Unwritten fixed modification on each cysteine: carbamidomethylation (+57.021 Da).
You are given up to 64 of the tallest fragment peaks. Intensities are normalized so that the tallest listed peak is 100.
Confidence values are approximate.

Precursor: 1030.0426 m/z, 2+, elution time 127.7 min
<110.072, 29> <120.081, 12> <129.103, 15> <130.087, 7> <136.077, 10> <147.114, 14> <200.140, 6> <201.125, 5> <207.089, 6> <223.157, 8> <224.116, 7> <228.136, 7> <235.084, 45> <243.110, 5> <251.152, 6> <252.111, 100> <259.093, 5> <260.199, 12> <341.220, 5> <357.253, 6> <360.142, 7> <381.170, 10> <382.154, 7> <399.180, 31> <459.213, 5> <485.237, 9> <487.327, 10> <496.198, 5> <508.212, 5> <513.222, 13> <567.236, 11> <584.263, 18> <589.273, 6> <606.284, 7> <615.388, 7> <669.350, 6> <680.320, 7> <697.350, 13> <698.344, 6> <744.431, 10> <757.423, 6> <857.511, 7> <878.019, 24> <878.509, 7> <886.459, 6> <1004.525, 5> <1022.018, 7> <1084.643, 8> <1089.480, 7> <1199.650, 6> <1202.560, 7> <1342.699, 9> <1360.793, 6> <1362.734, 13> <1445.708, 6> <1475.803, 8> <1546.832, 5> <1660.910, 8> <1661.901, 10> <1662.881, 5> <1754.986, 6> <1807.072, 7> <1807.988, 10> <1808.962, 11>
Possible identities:
1. NHFNALYDNLLEQNLLK (prob. 99%)
PTMs: none | Formula: C93H143N25O28 | Monoisotopic mass: 2058.0534 Da | Intensity explained: 73% | Bond coverage: 13 of 16 | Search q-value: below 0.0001 | Protein match: Proteasome regulatory particle lid subunit (RPN6, A0A1D8PLW8) | Residues the ladder does not order: N1-H2, Y7-D8, N14-L15
Peak assignments:
| m/z | ion |
|---|---|
| 110.072 | immonium H |
| 120.081 | immonium F |
| 129.103 | y1-18 |
| 130.087 | y1-17 |
| 136.077 | immonium Y |
| 147.114 | y1 |
| 200.140 | internal NL-28 |
| 224.116 | a2 |
| 228.136 | internal NL |
| 235.084 | b2-17 |
| 243.110 | internal QN |
| 252.111 | b2 |
| 260.199 | y2 |
| 341.220 | internal NLL |
| 381.170 | b3-18 |
| 382.154 | b3-17 |
| 399.180 | b3 |
| 485.237 | internal LEQN |
| 487.327 | y4 |
| 496.198 | b4-17 |
| 513.222 | b4 |
| 567.236 | b5-17 |
| 584.263 | b5 |
| 615.388 | y5 |
| 669.350 | a6 |
| 680.320 | b6-17 |
| 697.350 | b6 |
| 744.431 | y6 |
| 857.511 | y7 |
| 1084.643 | y9 |
| 1089.480 | b9 |
| 1202.560 | b10 |
| 1362.734 | y11 |
| 1475.803 | y12 |
| 1660.910 | y14 |
| 1661.901 | y14 13C |
| 1807.988 | y15 |

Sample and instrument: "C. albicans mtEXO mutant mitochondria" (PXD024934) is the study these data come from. Biological source: Candida albicans. Experimental condition: material: isolated mitochondria; extract: FASP trypsin digest. Enzyme used for proteolysis: trypsin. Recorded with HCD fragmentation (instrument: LTQ Orbitrap Elite).